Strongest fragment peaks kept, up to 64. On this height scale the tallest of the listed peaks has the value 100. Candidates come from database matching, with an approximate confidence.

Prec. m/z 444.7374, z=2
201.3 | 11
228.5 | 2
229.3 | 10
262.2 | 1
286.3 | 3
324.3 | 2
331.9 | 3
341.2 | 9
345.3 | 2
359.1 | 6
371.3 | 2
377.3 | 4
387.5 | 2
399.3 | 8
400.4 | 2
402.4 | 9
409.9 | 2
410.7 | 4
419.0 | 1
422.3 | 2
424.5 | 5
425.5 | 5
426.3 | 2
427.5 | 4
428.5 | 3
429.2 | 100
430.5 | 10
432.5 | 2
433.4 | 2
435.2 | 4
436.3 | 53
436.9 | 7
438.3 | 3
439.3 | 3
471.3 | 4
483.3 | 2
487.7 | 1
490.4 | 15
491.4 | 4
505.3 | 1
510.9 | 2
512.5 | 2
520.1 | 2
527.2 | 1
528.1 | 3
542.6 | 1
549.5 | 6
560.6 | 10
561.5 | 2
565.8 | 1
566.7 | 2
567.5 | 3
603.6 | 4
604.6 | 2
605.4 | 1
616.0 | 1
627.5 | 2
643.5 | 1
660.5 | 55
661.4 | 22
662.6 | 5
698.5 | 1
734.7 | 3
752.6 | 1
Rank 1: DLGLLDDK
Estimated probability: 0.99
Elemental formula: C38H65N9O15 | Share of listed intensity explained: 32% | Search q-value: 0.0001 | Residues whose order the peaks leave open: D1-L2, D6-K8
Marked peaks: 201.3: a2, 229.3: b2, 286.3: b3, 377.3: y3, 399.3: b4, 400.4: b4 iso1, 490.4: y4, 491.4: y4 iso1, 512.5: b5, 603.6: y5, 604.6: y5 iso1, 660.5: y6, 661.4: y6 iso1

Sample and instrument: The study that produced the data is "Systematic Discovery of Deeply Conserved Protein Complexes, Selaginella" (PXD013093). Source species: Selaginella moellendorffii. Experimental condition: run type: fraction series; material: green tissue; extract: native protein extract, size exclusion chromatography; fraction: SEC fraction 26. Protease: trypsin. MS instrument: Orbitrap Fusion Lumos. Expect fragment mass errors of up to 0.5 m/z.